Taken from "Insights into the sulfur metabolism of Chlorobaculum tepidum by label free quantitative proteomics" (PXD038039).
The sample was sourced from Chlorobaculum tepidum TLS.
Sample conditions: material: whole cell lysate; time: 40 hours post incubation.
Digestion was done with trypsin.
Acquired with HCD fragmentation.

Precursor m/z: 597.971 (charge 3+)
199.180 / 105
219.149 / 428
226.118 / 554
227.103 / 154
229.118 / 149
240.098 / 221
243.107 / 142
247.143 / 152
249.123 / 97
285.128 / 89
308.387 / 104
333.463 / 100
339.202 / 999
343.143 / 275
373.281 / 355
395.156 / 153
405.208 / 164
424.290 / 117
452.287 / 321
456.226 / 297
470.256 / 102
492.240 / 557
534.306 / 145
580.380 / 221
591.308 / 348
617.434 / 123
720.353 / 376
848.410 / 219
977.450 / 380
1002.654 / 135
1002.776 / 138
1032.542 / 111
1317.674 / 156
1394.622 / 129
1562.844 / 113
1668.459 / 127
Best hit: VFPMNLIEQEVSTER (very strong)
Modifications: none | Calculated monoisotopic mass: 1790.8873 Da | Bonds covered: 8 of 14 | Precursor neutral mass: 1790.891 Da | Order not fixed by the main ion series: V1-F2, P3-M4, N5-I7, T13-R15
Peak labels: 405.208 is y3; 492.240 is y4; 591.308 is y5; 720.353 is y6; 848.410 is y7; 977.450 is y8; 1317.674 is y11; 247.143 is b2; 219.149 is a2; 343.143 is int. PMN; 456.226 is int. PMNL